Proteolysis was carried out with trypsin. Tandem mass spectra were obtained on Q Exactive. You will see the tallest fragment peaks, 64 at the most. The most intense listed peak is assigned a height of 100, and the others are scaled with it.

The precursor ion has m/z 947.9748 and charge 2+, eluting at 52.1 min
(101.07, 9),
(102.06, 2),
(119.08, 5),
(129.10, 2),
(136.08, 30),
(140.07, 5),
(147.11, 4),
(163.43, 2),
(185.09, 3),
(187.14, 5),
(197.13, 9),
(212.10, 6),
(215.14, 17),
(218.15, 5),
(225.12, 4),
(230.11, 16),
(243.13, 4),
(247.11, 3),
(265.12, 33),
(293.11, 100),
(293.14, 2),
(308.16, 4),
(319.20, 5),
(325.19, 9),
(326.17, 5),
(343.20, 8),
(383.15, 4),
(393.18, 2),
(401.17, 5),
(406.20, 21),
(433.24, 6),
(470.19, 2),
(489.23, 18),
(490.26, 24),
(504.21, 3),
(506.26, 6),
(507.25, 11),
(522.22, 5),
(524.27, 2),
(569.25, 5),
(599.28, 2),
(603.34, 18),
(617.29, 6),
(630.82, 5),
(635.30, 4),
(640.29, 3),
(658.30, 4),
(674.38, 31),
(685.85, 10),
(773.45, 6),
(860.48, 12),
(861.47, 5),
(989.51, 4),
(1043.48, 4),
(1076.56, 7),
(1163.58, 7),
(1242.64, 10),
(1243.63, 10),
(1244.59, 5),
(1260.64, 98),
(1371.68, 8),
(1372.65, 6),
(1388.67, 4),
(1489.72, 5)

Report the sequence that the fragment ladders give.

Given a precursor m/z of 947.9748 and a charge of 2+, the neutral mass equals 1893.935 Da.

From the C-terminus, the y series, with water plus one proton (19.018) as its origin:
y1 147.11: +128.09 = K
y2 218.15: +71.04 = A
y3 319.20: +101.05 = T
y4 433.24: +114.04 = N
y5 490.26: +57.02 = G
y6 603.34: +113.08 = L/I
y7 674.38: +71.04 = A
y8 773.45: +99.07 = V
y9 860.48: +87.03 = S
y11 1076.56: +216.08 = a gap that could be C + L/I, or D + T, or E + S
y12 1163.58: +87.02 = S
y13 1260.64: +97.06 = P
From the final y ion to the full peptide (MH+): 634.30 = a gap, left open

In the b series, reading runs from the N-terminus and begins at a proton (1.007):
b2 293.11: +292.10 = a gap that could be E + Y
b3 406.20: +113.09 = L/I
b4 507.25: +101.05 = T
b5 635.30: +128.05 = Q

What the steps support is [292.10 Da]LTQPS[216.08 Da]SVALGNTAK; they leave the rest open. L is written for L/I.

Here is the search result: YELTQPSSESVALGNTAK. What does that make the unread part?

- YE: calculated 292.106, observed 292.10
- SE: calculated 216.075, observed 216.08
Whole peptide: calculated 1893.932 Da, measured 1893.935.

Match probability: 99%
Fragment annotation:
* 293.11 = b2
* 1260.64 = y13
* 265.12 = a2
* 674.38 = y7
* 136.08 = imm Y
* 490.26 = y5
* 406.20 = b3
* 603.34 = y6
* 489.23 = b4-H2O
* 215.14 = internal-LT
* 230.11 = internal-TQ
* 860.48 = y9
* 507.25 = b4
* 685.85 = y14-H2O^2
* 1242.64 = y13-H2O
* 101.07 = imm Q
* 197.13 = internal-LT-H2O
* 325.19 = internal-LTQ-H2O
* 1371.68 = y14-NH3
* 343.20 = internal-LTQ
* 1076.56 = y11
* 1163.58 = y12
* 773.45 = y8
* 212.10 = internal-TQ-H2O
* 433.24 = y4
* 617.29 = b5-H2O
* 187.14 = internal-LT-CO
* 218.15 = y2
* 401.17 = internal-PSSE
* 319.20 = y3
* 630.82 = y13^2
* 635.30 = b5
* 243.13 = internal-EL
* 1388.67 = b13-NH3
* 225.12 = internal-EL-H2O
* 147.11 = y1
* 185.09 = internal-PS
* 102.06 = imm E
* 129.10 = y1-H2O